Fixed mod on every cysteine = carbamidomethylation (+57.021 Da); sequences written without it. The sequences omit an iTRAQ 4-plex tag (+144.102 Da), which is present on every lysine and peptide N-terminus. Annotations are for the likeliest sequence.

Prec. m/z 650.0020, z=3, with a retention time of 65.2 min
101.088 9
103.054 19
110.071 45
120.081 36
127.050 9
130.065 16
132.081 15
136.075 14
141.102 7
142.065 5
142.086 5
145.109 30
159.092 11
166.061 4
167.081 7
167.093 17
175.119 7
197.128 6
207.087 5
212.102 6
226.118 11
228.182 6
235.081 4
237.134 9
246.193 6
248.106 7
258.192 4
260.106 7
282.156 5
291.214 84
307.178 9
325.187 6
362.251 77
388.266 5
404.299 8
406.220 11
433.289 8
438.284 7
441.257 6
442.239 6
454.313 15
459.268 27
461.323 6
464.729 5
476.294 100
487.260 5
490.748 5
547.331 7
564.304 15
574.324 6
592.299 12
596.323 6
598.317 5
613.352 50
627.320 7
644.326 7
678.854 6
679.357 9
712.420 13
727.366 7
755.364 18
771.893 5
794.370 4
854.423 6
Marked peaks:
  291.214 y1+
  362.251 y2+
  476.294 y3+
  613.352 y4+
  307.178 y4++
  712.420 y5+
  678.854 y11++
  771.893 y12++
  406.220 b2+
  592.299 b3+
  755.364 b4+
  854.423 b5+
  459.268 y3-NH3+
  596.323 y4-NH3+
  564.304 a3+
  727.366 a4+
  644.326 precursor-NH3+++
  237.134 int(VH)
  110.071 immonium H
  120.081 immonium F
  136.075 immonium Y
  159.092 immonium W
  145.109 cleaved tag
  679.357 y11++ isotope
Candidates:
1. FNWYVD[Dehydrated]GVEVHNAK - 50%
2. FNWYVDGVE[Dehydrated]VHNAK - 35%

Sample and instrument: The biological source of the sample is Homo sapiens. The peptides come from proteins digested with trypsin. Mass spectrometer LTQ Orbitrap, fragmentation HCD.